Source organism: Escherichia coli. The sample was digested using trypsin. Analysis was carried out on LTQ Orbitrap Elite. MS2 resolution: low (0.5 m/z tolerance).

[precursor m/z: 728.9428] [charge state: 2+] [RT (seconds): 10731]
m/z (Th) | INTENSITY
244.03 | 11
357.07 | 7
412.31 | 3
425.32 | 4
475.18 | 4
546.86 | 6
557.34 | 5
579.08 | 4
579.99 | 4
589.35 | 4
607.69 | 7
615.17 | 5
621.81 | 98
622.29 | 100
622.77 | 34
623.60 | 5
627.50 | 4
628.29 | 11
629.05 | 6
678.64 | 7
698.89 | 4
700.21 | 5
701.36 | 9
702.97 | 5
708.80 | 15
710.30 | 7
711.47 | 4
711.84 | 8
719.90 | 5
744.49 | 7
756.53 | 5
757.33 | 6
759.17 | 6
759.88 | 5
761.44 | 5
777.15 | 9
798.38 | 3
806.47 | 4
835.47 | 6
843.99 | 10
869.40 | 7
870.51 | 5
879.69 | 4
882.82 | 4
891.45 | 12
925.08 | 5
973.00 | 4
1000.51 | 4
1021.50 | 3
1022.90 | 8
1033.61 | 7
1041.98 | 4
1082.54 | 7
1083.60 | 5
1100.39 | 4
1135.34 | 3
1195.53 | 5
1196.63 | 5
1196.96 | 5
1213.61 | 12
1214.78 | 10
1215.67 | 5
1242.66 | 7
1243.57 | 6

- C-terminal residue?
  K, lysine.

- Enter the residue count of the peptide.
  13 residues in total.

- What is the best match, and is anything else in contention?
  TLPLYLQASLLPK - very high, 99%

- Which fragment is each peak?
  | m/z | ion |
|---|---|
| 244.03 | y2 |
| 357.07 | y3 |
| 557.34 | y5 |
| 622.29 | y11²⁺ |
| 628.29 | y6 |
| 701.36 | b6 |
| 719.90 | p-H2O²⁺ |
| 869.40 | y8 |
| 870.51 | y8 isotope |
| 1082.54 | b10-H2O |
| 1195.53 | b11-H2O |
| 1196.63 | b11-NH3 |
| 1213.61 | b11 |
| 1214.78 | b11 isotope |
| 1242.66 | y11 |
| 1243.57 | y11 isotope |

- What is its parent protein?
  Uncharacterized protein YphG (yphG, P76585), residues 695 to 707.

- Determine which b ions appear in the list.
  b6 and b11.

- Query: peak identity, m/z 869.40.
  Peak at m/z 869.40, assigned y8: the last 8 residues (LQASLLPK), charge 1+.

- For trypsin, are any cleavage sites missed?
  None.